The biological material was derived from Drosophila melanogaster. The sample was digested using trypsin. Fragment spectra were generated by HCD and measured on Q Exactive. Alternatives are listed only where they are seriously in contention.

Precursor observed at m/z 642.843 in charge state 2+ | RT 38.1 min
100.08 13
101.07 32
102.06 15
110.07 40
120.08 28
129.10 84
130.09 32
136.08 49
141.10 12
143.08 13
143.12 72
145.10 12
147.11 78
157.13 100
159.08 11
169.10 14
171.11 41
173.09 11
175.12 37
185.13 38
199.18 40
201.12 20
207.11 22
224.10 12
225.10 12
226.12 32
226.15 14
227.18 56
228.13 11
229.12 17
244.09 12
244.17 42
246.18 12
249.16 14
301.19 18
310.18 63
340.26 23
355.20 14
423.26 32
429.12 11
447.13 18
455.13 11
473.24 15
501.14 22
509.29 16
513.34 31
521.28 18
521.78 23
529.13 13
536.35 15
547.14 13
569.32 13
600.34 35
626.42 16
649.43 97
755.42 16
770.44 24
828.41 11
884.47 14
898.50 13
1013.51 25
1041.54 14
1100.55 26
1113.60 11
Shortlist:
1. AISN(+0.98)GAGIVEQPK: high
Monoisotopic mass: 1283.6721 Da
Bonds covered: 7 of 12
Source protein: SWI/SNF-related matrix-associated actin-dependent regulator of chromatin subfamily A containing DEAD/H box 1 homolog (Etl1, Q9VL72)
Observed mass: 1283.671 Da
Residues the ladder does not order: A1-I2, G5-A6, G7-I8, V9-Q11
Fragment annotation:
100.08 13 none
101.07 32 Imm-Q
102.06 15 Imm-E
110.07 40 none
120.08 28 none
129.10 84 y(1)-H2O+
130.09 32 y(1)-NH3+
136.08 49 none
141.10 12 none
143.08 13 none
143.12 72 none
145.10 12 none
147.11 78 y(1)+
157.13 100 a(2)+
159.08 11 none
169.10 14 none
171.11 41 none
173.09 11 none
175.12 37 none
185.13 38 b(2)+
199.18 40 none
201.12 20 none
207.11 22 none
224.10 12 none
225.10 12 none
226.12 32 none
226.15 14 y(2)-H2O+
227.18 56 none
228.13 11 none
229.12 17 none
244.09 12 internal N(+0.98)GA
244.17 42 y(2)+
246.18 12 none
249.16 14 none
301.19 18 none
310.18 63 none
340.26 23 none
355.20 14 y(3)-NH3+
423.26 32 none
429.12 11 none
447.13 18 none
455.13 11 none
473.24 15 none
501.14 22 none
509.29 16 none
513.34 31 none
521.28 18 none
521.78 23 none
529.13 13 none
536.35 15 none
547.14 13 none
569.32 13 none
600.34 35 y(5)+
626.42 16 none
649.43 97 none
755.42 16 none
770.44 24 y(7)+
828.41 11 none
884.47 14 none
898.50 13 y(9)+
1013.51 25 y(10)+
1041.54 14 none
1100.55 26 y(11)+
1113.60 11 none